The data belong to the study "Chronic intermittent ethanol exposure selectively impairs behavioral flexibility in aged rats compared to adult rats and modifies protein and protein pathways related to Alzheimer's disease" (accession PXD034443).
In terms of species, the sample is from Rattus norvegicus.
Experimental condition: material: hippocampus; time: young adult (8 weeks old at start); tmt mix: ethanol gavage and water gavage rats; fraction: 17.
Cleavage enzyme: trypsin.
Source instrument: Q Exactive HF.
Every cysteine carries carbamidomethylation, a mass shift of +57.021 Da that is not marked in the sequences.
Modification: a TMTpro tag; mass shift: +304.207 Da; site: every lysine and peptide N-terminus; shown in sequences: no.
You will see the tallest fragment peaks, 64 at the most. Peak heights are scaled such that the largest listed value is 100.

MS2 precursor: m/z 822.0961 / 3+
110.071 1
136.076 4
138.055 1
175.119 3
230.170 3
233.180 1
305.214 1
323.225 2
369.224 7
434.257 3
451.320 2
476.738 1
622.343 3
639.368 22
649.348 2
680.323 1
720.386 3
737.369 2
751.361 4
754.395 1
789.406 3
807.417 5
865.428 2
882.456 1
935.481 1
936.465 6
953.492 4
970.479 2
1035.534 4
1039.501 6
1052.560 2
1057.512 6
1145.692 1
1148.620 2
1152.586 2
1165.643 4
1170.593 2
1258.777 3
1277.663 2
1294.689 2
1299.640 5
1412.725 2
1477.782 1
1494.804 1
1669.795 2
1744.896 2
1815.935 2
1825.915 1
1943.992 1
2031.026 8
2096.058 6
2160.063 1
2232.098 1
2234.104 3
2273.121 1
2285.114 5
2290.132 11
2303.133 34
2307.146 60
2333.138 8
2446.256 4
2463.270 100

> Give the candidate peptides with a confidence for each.
ESQASYSLELVAQDGGRPPR
ID confidence: very strong, 99%

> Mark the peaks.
[(136.076, "immonium Y"), (175.119, "y1"), (305.214, "cleaved tag"), (369.224, "y3"), (434.257, "b1"), (622.343, "y6-NH3"), (639.368, "y6"), (649.348, "b3"), (720.386, "b4"), (737.369, "y7-NH3"), (754.395, "y7"), (789.406, "b5-H2O"), (807.417, "b5"), (865.428, "y8-NH3"), (882.456, "y8"), (935.481, "y9-H2O"), (936.465, "y9-NH3"), (953.492, "y9"), (970.479, "b6"), (1035.534, "y10-NH3"), (1039.501, "b7-H2O"), (1052.560, "y10"), (1057.512, "b7"), (1148.620, "y11-NH3"), (1152.586, "b8-H2O"), (1165.643, "y11"), (1170.593, "b8"), (1277.663, "y12-NH3"), (1294.689, "y12"), (1299.640, "b9"), (1412.725, "b10"), (1477.782, "y14-NH3"), (1494.804, "y14"), (1744.896, "y16"), (1815.935, "y17"), (1825.915, "b14"), (1943.992, "y18"), (2031.026, "y19"), (2096.058, "b17"), (2273.121, "b19-NH3")]

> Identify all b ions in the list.
b1, b3, b4, b5, b6, b7, b8, b9, b10, b14 and b17.

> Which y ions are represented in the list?
y1, y3, y6, y7, y8, y9, y10, y11, y12, y14, y16, y17, y18 and y19.

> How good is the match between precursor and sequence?
The m/z should be 822.0966 in theory, so the error is -0.6 ppm.

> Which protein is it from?
Protocadherin-8 (Pcdh8, D3ZE55), residues 206 to 225.